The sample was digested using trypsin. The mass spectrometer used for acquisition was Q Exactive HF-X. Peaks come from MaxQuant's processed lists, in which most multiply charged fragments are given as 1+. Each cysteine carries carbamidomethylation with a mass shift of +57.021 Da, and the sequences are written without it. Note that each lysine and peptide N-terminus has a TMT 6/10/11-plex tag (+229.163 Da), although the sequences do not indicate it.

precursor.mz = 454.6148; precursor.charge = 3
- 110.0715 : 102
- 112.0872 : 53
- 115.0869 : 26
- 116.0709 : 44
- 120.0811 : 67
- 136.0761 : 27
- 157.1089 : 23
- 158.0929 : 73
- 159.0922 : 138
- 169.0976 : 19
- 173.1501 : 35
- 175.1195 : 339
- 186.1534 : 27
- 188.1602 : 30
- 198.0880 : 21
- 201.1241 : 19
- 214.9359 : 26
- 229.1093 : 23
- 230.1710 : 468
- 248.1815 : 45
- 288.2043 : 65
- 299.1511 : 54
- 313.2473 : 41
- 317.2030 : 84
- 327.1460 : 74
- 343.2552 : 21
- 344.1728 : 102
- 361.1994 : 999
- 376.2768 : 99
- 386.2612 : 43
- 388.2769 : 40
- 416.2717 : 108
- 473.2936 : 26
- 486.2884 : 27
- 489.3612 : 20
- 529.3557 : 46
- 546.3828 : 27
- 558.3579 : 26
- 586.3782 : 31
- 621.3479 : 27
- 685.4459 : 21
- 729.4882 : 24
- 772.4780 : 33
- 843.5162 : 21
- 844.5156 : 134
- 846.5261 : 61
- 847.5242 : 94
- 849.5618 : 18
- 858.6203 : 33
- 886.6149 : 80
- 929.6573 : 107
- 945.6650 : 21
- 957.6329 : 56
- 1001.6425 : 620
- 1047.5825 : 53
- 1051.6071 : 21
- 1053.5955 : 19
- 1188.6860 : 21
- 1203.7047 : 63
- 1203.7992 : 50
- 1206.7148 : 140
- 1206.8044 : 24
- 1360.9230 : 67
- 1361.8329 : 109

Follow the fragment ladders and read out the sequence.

Neutral precursor mass: 1360.823 Da, from m/z 454.6148 at charge 3+.

b fragments, read from the N-terminus, starting with one proton (1.007):
b1 317.2030: +316.1957 = S with the terminal +229.16
b2 416.2717: +99.0687 = V
b3 529.3557: +113.0840 = L/I
b4 886.6149: +357.2592 = K(+229.16)
b5 1001.6425: +115.0276 = D
Step from the last b ion to MH+ less water: 342.18 = a gap, perhaps R + W

Combined: SVLKD[342.18 Da]. These steps give only the mass of each gap. Each L may be isoleucine.

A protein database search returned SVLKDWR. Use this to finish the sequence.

WR weighs 342.180, for the gap of 342.18.
The whole peptide comes to 1360.823 Da, against 1360.823 measured.

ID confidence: very high, 99%
Identified fragments: y2 at 361.1994 | b5 at 1001.6425 | intact tag at 230.1710 | y1 at 175.1195 | W immonium at 159.0922 | precursor at 1361.8329 | b2 at 416.2717 | y2-NH3 at 344.1728 | b1 at 317.2030 | b4 at 886.6149 | y1-NH3 at 158.0929 | R-NH3 immonium at 112.0872 | b3 at 529.3557 | a2 at 388.2769 | a4 at 858.6203 | int. LKD at 586.3782 | int. KD at 473.2936 | y1-H2O at 157.1089 | int. VLKD at 685.4459